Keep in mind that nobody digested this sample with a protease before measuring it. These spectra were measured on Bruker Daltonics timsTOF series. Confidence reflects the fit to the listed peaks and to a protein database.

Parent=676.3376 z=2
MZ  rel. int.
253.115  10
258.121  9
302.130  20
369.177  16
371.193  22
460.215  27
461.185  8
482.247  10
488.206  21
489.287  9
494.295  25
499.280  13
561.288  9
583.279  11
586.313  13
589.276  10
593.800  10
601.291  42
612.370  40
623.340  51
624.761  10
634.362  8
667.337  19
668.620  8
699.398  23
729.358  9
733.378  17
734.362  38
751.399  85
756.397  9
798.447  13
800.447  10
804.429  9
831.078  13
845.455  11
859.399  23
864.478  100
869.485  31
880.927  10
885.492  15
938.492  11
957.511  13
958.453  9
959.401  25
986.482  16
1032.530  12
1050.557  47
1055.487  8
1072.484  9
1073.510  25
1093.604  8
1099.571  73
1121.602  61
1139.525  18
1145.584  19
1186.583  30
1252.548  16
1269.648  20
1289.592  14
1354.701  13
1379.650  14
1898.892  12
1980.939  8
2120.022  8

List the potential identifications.
TEAWLQEKLSF
Confidence: very strong, 99%

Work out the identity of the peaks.
253.115 (y2), 258.121 (AW internal), 302.130 (b3), 371.193 (LQE internal), 460.215 (a4), 488.206 (b4), 494.295 (y4), 499.280 (LQEK internal), 561.288 (y9++), 583.279 (b5-H2O), 593.800 (b10++), 601.291 (b5), 623.340 (y5), 667.337 (p-H2O++), 729.358 (b6), 733.378 (y6-H2O), 734.362 (y6-NH3), 751.399 (y6), 864.478 (y7), 986.482 (b8), 1032.530 (y8-H2O), 1050.557 (y8), 1099.571 (b9), 1121.602 (y9), 1186.583 (b10)

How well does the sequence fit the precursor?
Referenced to the computed m/z of 676.3483, the error is -15.8 ppm.

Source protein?
Glia maturation factor gamma (GMFG, O60234), residues 130 to 140.

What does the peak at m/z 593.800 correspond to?
Assignment for m/z 593.800: b10++, i.e. the first 10 residues (TEAWLQEKLS), charge 2+.

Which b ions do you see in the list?
b3, b4, b5, b6, b8, b9 and b10.